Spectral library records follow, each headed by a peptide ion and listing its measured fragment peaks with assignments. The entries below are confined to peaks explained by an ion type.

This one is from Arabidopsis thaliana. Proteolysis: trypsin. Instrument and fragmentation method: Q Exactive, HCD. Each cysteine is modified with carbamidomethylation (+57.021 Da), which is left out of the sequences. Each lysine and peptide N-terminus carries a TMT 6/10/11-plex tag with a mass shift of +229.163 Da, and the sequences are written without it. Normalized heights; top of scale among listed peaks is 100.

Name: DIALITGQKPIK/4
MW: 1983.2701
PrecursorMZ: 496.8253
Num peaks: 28
159.076 2 int. TG
215.139 2 int. IT
230.170 40 tag ion
287.134 3 int. TGQ
293.710 7 y3++
345.196 10 b1
376.275 28 y1
430.285 5 a2
458.281 21 b2
472.339 14 y4++
486.321 4 int. QK
489.360 11 y2
501.325 4 a3
527.857 3 y5-NH3++
529.318 81 b3
536.367 10 y5++
543.344 12 int. GQK
564.878 45 y6++
586.412 59 y3
606.401 3 y7-H2O++
606.889 3 y7-NH3++
614.407 11 a4
615.402 81 y7++
642.402 100 b4
662.937 2 y8-H2O++
671.943 12 y8++
699.939 3 b9++
755.487 18 b5
Chance of being right: 0.99